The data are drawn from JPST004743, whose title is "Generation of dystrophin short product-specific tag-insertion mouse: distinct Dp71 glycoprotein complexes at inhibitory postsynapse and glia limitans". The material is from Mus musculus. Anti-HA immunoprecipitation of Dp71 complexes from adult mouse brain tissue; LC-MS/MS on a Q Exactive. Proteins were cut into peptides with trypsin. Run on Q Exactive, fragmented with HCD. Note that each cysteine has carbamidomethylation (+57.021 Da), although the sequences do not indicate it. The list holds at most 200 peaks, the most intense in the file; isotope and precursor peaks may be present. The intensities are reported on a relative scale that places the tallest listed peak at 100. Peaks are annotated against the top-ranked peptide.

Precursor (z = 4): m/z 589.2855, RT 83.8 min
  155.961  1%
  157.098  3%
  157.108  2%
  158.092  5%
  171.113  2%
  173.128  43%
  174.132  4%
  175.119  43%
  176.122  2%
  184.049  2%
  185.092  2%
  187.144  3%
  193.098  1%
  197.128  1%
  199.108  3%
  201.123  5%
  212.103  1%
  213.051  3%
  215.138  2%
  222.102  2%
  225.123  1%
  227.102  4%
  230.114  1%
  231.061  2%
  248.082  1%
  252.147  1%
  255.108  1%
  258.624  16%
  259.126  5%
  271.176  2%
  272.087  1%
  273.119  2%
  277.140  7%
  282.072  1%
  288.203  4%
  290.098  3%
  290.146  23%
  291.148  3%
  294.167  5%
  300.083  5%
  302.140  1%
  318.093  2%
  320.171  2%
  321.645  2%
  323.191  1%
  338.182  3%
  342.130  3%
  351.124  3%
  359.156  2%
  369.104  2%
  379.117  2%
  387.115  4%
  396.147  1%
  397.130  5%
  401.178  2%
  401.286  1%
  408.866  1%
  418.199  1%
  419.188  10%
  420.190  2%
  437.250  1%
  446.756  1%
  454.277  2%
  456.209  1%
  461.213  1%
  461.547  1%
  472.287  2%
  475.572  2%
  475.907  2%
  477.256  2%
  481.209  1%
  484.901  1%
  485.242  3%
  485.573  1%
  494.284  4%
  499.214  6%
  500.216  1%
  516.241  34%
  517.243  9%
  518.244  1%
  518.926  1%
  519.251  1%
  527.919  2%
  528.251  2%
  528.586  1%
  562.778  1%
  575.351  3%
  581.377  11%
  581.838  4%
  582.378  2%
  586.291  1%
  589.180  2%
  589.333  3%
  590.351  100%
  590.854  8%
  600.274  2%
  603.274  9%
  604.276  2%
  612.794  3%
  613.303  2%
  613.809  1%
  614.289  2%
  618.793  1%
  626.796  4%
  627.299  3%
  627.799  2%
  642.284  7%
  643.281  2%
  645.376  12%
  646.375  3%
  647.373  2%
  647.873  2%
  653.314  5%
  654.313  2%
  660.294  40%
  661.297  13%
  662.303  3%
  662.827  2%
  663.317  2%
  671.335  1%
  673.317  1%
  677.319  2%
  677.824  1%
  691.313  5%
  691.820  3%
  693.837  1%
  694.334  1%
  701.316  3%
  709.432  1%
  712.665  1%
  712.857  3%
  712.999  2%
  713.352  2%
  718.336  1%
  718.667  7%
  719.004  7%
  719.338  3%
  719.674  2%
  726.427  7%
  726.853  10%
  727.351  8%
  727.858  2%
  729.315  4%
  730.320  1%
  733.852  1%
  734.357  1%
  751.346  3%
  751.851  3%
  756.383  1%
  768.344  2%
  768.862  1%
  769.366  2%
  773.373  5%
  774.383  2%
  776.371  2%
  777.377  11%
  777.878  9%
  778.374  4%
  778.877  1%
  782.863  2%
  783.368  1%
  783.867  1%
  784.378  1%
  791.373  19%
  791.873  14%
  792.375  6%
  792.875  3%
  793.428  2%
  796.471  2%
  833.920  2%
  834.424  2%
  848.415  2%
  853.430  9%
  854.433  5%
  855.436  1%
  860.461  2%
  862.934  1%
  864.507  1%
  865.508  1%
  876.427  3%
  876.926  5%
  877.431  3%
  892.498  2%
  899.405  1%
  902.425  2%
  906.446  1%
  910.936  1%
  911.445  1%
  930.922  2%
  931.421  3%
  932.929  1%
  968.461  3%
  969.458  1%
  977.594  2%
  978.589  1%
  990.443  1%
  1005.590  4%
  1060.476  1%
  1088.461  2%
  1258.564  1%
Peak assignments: internal SP-28 (157.098); y1-18 (157.108); y1-17 (158.092); internal LG (171.113); a2 (173.128); a2+i (174.132); y1 (175.119); y1+i (176.122); internal SP (185.092); internal PE-28 (199.108); b2 (201.123); internal PE (227.102); internal DD (231.061); y4^2 (258.624); y4^2+i (259.126); y2-17 (273.119); y2 (290.146); y2+i (291.148); internal HR (294.167); y5^2 (302.140); b3-18 (320.171); y6-18^2 (321.645); b3 (338.182); internal PED (342.130); y3-18 (401.178); y3 (419.188); y3+i (420.190); b4-17 (477.256); b12^3 (484.901); b4 (494.284); y4-17 (499.214); y4-17+i (500.216); y4 (516.241); y4+i (517.243); y4+2i (518.244); b13^3 (527.919); b13^3+i (528.251); b13^3+2i (528.586); b9^2 (562.778); y5 (603.274); y5+i (604.276); b10-17^2 (618.793); y6-18 (642.284); y6 (660.294); y6+i (661.297); y6+2i (662.303); b11^2 (662.827); y12^2 (693.837); y12^2+i (694.334); b12-17^2 (718.336); y18^3 (718.667); y18^3+i (719.004); y18^3+2i (719.338); y18^3+3i (719.674); b12^2 (726.853); b12^2+i (727.351); b12^2+2i (727.858); y13^2 (751.346); y13^2+i (751.851); y7 (773.373); y7+i (774.383); b13-17^2 (782.863); b13-17^2+i (783.368); b13-17^2+2i (783.867); b13^2 (791.373); b13^2+i (791.873); b13^2+2i (792.375); b13^2+3i (792.875); b7 (853.430); b7+i (854.433); b7+2i (855.436); b15^2 (876.427); b15^2+i (876.926); b15^2+2i (877.431); y8 (902.425); b16-18^2 (910.936); b16-18^2+i (911.445); y16^2 (930.922); y16^2+i (931.421); b8 (968.461); b8+i (969.458)
Rank 1: SLHRPFDDREAQELGSPEDR, probability 0.99
Modifications: none
Chemical formula: C98H152N32O36
Calculated monoisotopic mass: 2353.1047 Da
Precursor mass error: +3.5 ppm
Bond coverage: 15 of 19
Protein's organism: Mus musculus
Precursor neutral mass: 2353.113 Da
Residues whose order the peaks leave open: S1-L2, P5-D7, E10-A11